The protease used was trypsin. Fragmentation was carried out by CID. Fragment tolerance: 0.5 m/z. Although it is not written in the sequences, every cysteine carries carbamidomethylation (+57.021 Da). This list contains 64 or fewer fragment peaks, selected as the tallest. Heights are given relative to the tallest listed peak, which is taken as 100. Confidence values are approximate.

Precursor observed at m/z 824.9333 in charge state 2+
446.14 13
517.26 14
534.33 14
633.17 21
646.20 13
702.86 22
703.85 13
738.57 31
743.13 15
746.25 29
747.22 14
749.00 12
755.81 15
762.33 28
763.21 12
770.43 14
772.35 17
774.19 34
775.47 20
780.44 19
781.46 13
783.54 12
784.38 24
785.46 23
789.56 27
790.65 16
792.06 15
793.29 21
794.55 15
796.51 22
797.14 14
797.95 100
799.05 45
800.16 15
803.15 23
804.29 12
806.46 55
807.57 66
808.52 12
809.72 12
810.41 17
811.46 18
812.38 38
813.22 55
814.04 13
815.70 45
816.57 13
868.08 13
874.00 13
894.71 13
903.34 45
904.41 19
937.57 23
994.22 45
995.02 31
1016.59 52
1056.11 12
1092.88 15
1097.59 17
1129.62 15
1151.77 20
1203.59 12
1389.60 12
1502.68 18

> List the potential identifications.
* LMFQLIEQEAADLK [99%]

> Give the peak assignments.
446.14  y4
517.26  y5
646.20  y6
774.19  y7
903.34  y8
1016.59  y9
1129.62  y10
702.86  y12++
633.17  b5
746.25  b6
1203.59  b10
1389.60  b12
1502.68  b13
815.70  parent-H2O++
747.22  b6 M+1
904.41  y8 M+1

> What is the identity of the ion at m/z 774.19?
At m/z 774.19: y7, corresponding to the last 7 residues (QEAADLK), charge 1+.